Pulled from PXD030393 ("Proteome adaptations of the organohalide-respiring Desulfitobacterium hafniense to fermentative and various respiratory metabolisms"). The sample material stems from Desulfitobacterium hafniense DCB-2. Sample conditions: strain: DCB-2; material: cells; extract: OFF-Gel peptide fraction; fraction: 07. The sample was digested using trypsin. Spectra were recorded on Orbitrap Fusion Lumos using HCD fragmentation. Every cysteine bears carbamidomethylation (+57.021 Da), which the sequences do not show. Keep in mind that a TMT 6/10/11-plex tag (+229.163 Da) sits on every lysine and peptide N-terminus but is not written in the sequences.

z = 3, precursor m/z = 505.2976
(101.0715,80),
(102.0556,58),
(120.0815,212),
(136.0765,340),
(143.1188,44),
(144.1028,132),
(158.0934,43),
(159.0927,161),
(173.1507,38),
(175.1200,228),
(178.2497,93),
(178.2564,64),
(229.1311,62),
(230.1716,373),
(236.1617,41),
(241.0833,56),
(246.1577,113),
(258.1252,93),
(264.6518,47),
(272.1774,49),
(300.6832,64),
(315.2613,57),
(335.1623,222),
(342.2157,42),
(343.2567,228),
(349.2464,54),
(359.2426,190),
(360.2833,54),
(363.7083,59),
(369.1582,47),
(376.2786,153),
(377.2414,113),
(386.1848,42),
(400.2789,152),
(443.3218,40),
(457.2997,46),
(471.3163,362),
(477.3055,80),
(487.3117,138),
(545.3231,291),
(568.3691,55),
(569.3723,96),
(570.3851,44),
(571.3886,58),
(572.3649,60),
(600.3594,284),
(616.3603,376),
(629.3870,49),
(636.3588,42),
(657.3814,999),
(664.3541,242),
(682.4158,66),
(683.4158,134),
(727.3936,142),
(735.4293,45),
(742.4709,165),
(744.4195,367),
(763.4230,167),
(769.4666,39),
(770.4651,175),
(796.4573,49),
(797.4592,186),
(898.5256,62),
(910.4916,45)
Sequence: LQEGIQAWLAR (0.99)
PTMs: only the fixed ones
Explained intensity: 60%
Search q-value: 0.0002
Neutral mass: 1512.871 Da
Residues the ladder does not order: none
Matched peaks: 101.0715 [imm Q], 102.0556 [imm E], 158.0934 [y1-NH3], 159.0927 [imm W], 175.1200 [y1], 229.1311 [y2-NH3], 230.1716 [whole tag], 246.1577 [y2], 258.1252 [AW internal], 264.6518 [y4-NH3 2+], 315.2613 [a1], 342.2157 [y3-NH3], 343.2567 [b1], 359.2426 [y3], 386.1848 [QAW internal], 443.3218 [a2], 471.3163 [b2], 545.3231 [y4], 572.3649 [a3], 600.3594 [b3], 616.3603 [y5], 629.3870 [a4], 657.3814 [b4], 727.3936 [y6-NH3], 742.4709 [a5], 744.4195 [y6], 770.4651 [b5], 898.5256 [b6]